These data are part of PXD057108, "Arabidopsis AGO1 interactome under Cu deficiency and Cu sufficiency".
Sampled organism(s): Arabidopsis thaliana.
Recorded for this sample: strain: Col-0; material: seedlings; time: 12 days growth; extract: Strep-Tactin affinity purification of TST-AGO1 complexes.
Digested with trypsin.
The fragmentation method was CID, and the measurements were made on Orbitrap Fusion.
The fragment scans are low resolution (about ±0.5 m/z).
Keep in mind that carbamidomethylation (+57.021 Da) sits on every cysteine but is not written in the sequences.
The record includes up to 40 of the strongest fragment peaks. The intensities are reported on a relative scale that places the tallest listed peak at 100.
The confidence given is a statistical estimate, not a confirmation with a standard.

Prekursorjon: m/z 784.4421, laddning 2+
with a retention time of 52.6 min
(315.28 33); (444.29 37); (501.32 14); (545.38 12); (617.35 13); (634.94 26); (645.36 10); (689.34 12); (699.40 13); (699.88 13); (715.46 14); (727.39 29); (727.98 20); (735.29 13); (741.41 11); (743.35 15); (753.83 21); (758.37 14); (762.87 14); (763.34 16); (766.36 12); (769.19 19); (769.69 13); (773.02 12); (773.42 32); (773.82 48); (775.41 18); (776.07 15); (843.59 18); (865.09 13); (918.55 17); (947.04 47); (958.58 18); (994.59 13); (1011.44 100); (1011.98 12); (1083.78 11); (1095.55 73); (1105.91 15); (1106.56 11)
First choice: VAEYFDKAVTIALK
Match probability: 99%
Molecular formula: C74H118N16O21
Monoisotopic mass: 1566.8657 Da
Precursor error: +2.5 ppm
Intensity explained: 19%
Observed mass: 1566.870 Da
Order not shown by the fragments: V1-A2, Y4-F5, A8-V9, I11-K14
Marked peaks: 444.29 y4 | 545.38 y5 | 715.46 y7 | 843.59 y8 | 958.58 y9 | 634.94 y11^2+ | 699.40 y12^2+ | 1106.56 b10-H2O | 775.41 precursor-H2O^2+